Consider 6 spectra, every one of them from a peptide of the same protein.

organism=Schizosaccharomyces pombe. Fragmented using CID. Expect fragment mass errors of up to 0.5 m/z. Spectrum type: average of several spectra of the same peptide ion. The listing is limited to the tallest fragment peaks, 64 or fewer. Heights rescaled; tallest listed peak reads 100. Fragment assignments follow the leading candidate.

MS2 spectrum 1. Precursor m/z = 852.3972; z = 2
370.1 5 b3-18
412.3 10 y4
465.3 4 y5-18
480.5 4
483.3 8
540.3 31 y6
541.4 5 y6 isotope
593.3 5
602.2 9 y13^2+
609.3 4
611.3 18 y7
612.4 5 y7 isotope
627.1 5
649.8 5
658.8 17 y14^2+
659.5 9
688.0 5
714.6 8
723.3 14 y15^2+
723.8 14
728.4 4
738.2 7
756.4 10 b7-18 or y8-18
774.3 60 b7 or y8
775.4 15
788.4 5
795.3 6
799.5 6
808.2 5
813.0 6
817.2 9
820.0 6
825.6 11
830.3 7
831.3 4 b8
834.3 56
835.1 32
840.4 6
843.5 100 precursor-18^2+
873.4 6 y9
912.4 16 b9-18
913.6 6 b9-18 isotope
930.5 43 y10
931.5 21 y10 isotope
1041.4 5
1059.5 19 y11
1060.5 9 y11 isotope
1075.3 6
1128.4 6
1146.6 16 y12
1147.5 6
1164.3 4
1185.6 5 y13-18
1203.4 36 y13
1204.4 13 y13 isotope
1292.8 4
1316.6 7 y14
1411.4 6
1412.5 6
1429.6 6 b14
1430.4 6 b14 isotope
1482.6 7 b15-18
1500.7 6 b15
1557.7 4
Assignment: EEELGSEGVYAGAHAGK
Est. probability: 0.99

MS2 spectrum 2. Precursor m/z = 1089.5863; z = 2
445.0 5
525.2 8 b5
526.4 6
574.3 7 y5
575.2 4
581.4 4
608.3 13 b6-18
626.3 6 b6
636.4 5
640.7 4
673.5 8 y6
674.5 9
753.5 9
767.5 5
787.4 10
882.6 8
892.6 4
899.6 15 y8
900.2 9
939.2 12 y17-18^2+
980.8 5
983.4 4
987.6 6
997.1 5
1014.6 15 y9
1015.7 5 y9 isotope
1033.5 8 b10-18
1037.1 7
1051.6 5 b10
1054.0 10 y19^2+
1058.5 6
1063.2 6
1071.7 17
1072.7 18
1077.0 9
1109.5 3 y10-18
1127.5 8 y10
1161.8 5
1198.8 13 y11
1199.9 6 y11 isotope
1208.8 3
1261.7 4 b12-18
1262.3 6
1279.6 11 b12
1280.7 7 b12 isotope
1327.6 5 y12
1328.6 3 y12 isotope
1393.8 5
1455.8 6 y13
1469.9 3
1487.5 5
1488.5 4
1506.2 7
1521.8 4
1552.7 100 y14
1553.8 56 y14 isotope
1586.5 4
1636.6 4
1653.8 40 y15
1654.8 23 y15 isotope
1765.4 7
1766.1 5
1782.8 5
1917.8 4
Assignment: APDLQTPQEALDLIVEAINK
Est. probability: 0.99

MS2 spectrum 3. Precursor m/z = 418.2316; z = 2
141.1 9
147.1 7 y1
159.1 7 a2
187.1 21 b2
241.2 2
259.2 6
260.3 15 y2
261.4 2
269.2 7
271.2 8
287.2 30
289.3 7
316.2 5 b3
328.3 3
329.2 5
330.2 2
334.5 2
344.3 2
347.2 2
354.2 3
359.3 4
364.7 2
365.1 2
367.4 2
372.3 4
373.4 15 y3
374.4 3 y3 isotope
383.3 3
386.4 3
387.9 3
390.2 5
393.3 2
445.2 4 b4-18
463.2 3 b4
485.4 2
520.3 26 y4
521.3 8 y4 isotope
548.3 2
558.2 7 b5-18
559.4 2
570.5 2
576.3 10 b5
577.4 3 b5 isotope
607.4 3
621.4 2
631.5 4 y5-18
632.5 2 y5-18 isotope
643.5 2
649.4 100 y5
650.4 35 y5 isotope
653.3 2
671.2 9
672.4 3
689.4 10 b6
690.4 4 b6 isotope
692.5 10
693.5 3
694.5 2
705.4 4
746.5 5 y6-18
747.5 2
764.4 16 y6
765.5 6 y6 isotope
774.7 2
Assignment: ADEFLLK
Est. probability: 0.99

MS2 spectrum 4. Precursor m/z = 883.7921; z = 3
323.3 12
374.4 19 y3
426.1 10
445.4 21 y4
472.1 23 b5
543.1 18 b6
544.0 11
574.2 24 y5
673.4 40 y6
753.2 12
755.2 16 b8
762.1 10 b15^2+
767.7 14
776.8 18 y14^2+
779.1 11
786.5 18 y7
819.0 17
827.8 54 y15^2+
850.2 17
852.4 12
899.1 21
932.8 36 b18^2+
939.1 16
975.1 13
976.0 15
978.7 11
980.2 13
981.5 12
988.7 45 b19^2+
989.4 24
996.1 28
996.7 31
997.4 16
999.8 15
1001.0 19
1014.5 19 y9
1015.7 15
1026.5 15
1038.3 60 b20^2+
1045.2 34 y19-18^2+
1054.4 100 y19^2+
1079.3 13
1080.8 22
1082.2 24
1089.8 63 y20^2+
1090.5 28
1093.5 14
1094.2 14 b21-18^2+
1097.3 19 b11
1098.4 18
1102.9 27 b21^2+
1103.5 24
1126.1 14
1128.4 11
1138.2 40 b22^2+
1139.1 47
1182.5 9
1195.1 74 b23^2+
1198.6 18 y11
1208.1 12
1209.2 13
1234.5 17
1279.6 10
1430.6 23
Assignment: DEGGIAPDLQTPQEALDLIVEAINK
Est. probability: 0.99

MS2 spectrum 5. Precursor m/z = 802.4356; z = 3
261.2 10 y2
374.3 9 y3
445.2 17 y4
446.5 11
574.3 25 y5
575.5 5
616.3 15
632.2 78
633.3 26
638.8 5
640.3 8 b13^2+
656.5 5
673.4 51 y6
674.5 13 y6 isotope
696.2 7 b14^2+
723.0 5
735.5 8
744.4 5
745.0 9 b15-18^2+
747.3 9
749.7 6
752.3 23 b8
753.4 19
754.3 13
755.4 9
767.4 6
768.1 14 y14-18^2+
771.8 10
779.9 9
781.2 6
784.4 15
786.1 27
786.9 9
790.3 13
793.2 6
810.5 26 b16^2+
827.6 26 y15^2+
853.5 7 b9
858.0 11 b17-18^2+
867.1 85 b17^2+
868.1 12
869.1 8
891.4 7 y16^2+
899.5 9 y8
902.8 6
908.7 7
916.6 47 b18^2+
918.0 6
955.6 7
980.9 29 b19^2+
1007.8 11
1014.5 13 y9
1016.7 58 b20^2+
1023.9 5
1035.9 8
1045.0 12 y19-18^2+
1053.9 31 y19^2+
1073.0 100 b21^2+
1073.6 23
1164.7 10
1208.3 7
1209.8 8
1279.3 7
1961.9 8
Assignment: GGIAPDLQTPQEALDLIVEAINK
Est. probability: 0.99

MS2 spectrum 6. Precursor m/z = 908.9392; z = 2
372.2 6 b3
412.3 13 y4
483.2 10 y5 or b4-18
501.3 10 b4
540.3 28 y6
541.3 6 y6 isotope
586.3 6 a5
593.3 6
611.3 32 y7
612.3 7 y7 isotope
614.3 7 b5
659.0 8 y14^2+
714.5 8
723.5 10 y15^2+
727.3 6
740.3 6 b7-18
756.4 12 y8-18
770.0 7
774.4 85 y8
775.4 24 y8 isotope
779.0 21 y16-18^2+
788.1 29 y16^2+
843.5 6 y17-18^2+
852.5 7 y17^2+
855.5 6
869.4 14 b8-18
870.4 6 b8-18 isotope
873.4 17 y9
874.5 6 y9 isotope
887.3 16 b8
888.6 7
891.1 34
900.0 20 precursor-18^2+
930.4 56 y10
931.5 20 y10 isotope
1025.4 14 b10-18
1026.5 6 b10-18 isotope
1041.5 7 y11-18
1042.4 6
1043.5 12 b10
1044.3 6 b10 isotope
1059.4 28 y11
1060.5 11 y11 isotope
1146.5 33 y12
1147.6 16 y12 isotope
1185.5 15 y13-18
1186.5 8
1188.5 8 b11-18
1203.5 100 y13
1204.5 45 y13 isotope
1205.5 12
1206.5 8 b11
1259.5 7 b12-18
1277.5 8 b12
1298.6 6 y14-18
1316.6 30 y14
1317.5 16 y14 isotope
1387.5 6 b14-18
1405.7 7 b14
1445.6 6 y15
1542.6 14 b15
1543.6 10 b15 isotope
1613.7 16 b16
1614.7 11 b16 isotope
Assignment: IEEELGSEGVYAGAHAGK
Est. probability: 0.99

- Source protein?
  Enolase 1-1 (eno101, P40370).

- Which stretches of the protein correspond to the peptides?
  ADEFLLK (90-96), DEGGIAPDLQTPQEALDLIVEAINK (210-234), GGIAPDLQTPQEALDLIVEAINK (212-234), APDLQTPQEALDLIVEAINK (215-234), IEEELGSEGVYAGAHAGK (415-432), EEELGSEGVYAGAHAGK (416-432).

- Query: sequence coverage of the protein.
  11% of the protein: 50 of 439 residues.